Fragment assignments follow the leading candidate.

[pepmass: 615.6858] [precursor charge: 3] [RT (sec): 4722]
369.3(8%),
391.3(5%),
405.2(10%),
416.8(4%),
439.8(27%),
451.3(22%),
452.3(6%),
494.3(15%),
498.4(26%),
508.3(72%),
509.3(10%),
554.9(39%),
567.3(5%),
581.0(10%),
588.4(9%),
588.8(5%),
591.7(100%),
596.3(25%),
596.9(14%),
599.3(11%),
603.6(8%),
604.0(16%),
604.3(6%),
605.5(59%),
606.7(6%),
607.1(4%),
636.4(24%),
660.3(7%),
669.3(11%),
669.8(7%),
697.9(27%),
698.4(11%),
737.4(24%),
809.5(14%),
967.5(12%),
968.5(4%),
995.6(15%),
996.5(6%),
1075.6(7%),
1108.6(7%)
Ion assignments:
y1 451.3
y2 508.3
y3 636.4
y4 737.4
y4 2+ 369.3
b2 599.3
b4 809.5
b4 2+ 405.2
b6 995.6
b6 2+ 498.4
b7 1108.6
b7 2+ 554.9
b8 2+ 605.5
b9 2+ 669.3
y5-H2O 2+ 416.8
b8-H2O 2+ 596.3
b9-H2O 2+ 660.3
y2 13C 509.3
b6 13C 996.5
Best match: (+304.21)-FM(+15.99)PIGELTQGK(+304.21) - very strong, 99%
Elemental formula: C71[13C]14H139N15[15N]4O23S; Mass error: -0.4 ppm; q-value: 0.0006; Source protein: Antibiotic biosynthesis monooxygenase domain protein (KY5_6673, A0A291QJ06); Taxon: Streptomyces formicae; Precursor neutral mass: 1844.036 Da; Cleavage: one end was not made by the enzyme; Residues whose order the peaks leave open: F1-M2, P3-I4, G5-E6

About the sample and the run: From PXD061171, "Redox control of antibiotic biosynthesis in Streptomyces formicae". The sample derives from Streptomyces formicae. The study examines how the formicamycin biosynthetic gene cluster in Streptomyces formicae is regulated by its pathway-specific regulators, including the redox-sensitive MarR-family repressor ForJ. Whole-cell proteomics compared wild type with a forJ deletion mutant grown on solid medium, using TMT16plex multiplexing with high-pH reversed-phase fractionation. Recorded for this sample: material: whole-cell biomass; medium: SFM agar; time: 5 days growth. Enzyme used for proteolysis: trypsin. The measurements used Orbitrap Eclipse as the mass spectrometer and CID for fragmentation. Fragments were measured at unit resolution, so match them within 0.5 m/z.